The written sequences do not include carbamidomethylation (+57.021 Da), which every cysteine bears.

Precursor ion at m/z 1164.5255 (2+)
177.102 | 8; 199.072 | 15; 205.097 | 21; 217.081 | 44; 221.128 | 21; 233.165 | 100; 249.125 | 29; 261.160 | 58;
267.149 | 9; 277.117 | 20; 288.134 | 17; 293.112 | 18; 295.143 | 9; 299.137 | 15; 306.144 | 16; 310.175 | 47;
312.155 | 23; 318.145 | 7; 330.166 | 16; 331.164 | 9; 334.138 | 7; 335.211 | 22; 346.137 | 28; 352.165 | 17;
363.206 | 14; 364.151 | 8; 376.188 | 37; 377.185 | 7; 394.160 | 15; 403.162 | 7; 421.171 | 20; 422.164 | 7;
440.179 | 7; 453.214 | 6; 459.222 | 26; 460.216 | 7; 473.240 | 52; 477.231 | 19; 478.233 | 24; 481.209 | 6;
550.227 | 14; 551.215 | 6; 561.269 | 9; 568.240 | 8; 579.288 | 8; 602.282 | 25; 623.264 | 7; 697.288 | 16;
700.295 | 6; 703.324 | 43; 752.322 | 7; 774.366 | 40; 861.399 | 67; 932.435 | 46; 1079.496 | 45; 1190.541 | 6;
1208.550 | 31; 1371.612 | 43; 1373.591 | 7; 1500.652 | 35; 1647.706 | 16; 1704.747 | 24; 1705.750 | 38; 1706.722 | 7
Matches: unknown
Measured neutral mass: 2327.036 Da

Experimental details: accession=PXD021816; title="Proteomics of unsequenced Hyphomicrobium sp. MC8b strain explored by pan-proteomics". The material is from Hyphomicrobium sp. MC8b. The sample: strain: MC8b; material: cells; medium: mineral minimal medium; time: exponential phase; genome: PRJEB40967. Digestion was done with trypsin. MS used: Q Exactive HF.